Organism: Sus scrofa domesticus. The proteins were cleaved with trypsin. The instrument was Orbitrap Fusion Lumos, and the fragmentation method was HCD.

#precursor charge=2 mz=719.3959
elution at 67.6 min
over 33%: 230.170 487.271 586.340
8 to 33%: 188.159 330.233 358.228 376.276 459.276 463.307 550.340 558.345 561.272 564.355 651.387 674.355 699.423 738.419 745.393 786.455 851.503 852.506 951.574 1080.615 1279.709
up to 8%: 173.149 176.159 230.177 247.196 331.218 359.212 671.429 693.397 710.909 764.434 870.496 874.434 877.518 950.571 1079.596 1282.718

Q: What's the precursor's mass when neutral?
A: 1436.777 Da. Working: subtract the proton mass 1.00728 from the m/z, then multiply by 2.

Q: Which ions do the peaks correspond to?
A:
intact tag: 230.170
a1: 331.218
b1: 359.212
y1: 376.276
y2: 463.307
b3: 561.272
y3: 564.355
b4: 674.355
y4: 693.397
b5: 745.393
y5: 764.434
b6: 874.434
y6: 877.518

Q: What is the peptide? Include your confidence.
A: (tmt)-ESDLAETSK(tmt) [confident]
Looks chimeric with: (tmt)-QEVISTSSK(tmt)/2 at m/z 718.92, with b2 487.271, y3 550.340, b3 586.340, y4 651.387, b4 699.423, y5 738.419, b5 786.455, y6 851.503, y7 950.571